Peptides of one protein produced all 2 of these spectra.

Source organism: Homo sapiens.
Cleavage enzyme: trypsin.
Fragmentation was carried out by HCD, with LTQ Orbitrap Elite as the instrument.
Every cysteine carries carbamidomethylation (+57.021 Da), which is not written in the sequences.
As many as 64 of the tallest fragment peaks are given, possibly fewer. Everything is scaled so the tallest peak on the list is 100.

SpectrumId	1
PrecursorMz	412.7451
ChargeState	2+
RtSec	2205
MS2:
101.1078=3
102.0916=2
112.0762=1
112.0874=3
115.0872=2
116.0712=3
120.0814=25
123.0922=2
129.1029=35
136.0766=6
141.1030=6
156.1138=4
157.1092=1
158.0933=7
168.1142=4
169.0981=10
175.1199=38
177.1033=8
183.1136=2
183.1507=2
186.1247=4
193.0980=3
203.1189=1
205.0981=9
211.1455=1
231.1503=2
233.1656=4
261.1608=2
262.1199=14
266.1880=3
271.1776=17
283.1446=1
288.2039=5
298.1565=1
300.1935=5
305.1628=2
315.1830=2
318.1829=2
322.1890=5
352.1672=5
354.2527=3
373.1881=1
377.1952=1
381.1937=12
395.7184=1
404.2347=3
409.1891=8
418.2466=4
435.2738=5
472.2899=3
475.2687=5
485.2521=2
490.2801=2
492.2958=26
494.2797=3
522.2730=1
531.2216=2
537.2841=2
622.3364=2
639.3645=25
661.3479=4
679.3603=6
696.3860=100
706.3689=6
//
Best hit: KGFGFIR
ID confidence: high
Peak labels: 101.11 a1; 112.09 imm(R-NH3); 120.08 imm(F); 157.11 y1-H2O; 158.09 y1-NH3; 168.11 b2-H2O; 169.10 b2-NH3; 175.12 y1; 177.10 int GF-CO; 186.12 b2; 205.10 int GF; 233.17 int FI-CO; 261.16 int FI; 262.12 int GFG; 271.18 y2-NH3; 288.20 y2; 315.18 b3-H2O; 318.18 int GFI; 352.17 int FGF; 373.19 b4-NH3; 404.23 precursor-NH3++; 409.19 int GFGF; 418.25 y3-NH3; 435.27 y3; 475.27 y4-NH3; 492.30 y4; 537.28 b5; 622.34 y5-NH3; 639.36 y5; 679.36 y6-NH3; 696.39 y6

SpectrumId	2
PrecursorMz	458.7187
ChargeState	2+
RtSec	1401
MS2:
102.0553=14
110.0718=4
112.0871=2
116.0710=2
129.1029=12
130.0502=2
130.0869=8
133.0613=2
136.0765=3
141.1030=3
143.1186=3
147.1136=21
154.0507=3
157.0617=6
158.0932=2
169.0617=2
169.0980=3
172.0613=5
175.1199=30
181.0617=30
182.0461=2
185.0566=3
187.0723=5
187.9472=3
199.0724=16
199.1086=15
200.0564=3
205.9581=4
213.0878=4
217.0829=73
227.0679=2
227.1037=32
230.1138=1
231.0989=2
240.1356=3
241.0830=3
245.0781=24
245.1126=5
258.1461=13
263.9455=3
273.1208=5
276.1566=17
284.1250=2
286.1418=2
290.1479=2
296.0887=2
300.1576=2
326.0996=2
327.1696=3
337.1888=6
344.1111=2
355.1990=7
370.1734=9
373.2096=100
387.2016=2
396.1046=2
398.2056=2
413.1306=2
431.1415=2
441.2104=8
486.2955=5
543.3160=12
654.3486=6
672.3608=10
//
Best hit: DEEGLPEK
ID confidence: high
Peak labels: 102.06 imm(E); 129.10 y1-H2O; 130.09 y1-NH3; 147.11 y1; 169.06 int EG-H2O; 187.07 int EG; 199.11 int PE-CO; 217.08 a2; 227.07 b2-H2O; 227.10 int PE; 245.08 b2; 258.15 y2-H2O; 276.16 y2; 300.16 int EGL; 355.20 y3-H2O; 373.21 y3; 413.13 b4-H2O; 431.14 b4; 486.30 y4; 543.32 y5; 654.35 y6-H2O; 672.36 y6

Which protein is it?
Non-POU domain-containing octamer-binding protein (NONO, Q15233).

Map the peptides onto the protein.
KGFGFIR (109-115), DEEGLPEK (232-239).

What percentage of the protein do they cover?
The protein has 471 residues and they cover 15 of them (3%).